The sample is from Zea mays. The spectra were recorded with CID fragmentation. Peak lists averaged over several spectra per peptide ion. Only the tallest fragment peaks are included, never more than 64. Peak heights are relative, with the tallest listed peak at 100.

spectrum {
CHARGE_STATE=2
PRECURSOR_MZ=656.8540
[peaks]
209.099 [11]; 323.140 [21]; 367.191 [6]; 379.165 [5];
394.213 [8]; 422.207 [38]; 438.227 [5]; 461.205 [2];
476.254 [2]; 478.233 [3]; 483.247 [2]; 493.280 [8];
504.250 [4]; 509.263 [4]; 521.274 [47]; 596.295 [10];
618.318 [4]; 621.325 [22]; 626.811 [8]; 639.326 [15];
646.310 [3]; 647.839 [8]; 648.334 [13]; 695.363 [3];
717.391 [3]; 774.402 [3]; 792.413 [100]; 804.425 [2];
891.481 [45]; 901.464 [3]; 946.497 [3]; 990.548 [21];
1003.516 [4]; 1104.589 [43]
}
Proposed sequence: AHNVVPVSAAGYK
Confidence: 0.99
PTMs: none
Chemical formula: C59H93N17O17
Calculated monoisotopic mass: 1311.6935 Da
Explained intensity: 91%
Residues the ladder does not order: Y12-K13
Peak annotations: 792.41 (y8), 521.27 (b5), 891.48 (y9), 1104.59 (y11), 422.21 (b4), 621.33 (y12^2), 990.55 (y10), 323.14 (b3), 648.33 (precursor-NH3^2), 209.10 (b2), 596.30 (y6), 394.21 (a4), 647.84 (precursor-H2O^2), 493.28 (a5), 367.19 (y3), 438.23 (y4), 504.25 (b5-NH3), 1003.52 (b11), 618.32 (b6), 509.26 (y5), 695.36 (y7), 717.39 (b7), 946.50 (b10), 774.40 (y8-H2O), 804.43 (b8), 483.25 (internal PVSAAG)